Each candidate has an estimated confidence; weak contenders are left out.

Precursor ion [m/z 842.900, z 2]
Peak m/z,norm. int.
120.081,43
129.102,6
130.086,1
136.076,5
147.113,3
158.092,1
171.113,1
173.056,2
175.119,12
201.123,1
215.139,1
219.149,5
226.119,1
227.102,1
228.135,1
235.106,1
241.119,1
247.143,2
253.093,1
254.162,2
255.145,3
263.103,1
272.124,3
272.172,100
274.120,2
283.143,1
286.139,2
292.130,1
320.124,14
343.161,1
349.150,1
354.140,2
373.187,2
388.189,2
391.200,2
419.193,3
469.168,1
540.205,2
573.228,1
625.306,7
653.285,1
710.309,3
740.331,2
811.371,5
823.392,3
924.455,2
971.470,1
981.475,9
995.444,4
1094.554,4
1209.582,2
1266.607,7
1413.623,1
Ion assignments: 272.172 y2 | 120.081 immonium F | 320.124 b3 | 175.119 y1 | 981.475 y9 | 625.306 y5 | 1266.607 y12 | 219.149 int(FV-CO) | 811.371 y7 | 1094.554 y10 | 255.145 y2-NH3 | 419.193 b4 | 272.124 int(VGD) | 254.162 y2-H2O | 354.140 int(DTH) | 286.139 int(GDL) | 740.331 y6 | 924.455 y8 | 391.200 a4 | 247.143 int(FV) | 173.056 b2 | 1209.582 y11 | 469.168 int(DTHD) | 292.130 a3 | 253.093 int(HD) | 158.092 y1-NH3 | 235.106 int(DF-CO) | 1413.623 b14 | 263.103 int(DF) | 343.161 int(GDLG) | 573.228 b6-H2O | 171.113 int(LG)
Best hit: GDFVGDLGLADTHDPR
Confidence: 0.99
Modifications: none; Calculated mass: 1683.7853 Da; Explained intensity: 85%; Bond coverage: 12 of 15; Source protein: Uncharacterized protein (TDE_0605, Q73Q39); Residues: 163-178; Taxon: Treponema denticola; Observed mass: 1683.785 Da

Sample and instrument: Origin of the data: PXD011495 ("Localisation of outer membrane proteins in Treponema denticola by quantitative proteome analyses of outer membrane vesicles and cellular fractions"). The material is from Treponema denticola ATCC 35405. Recorded for this sample: strain: ATCC 35405. The enzyme used for digestion was trypsin. These spectra were measured on Q Exactive.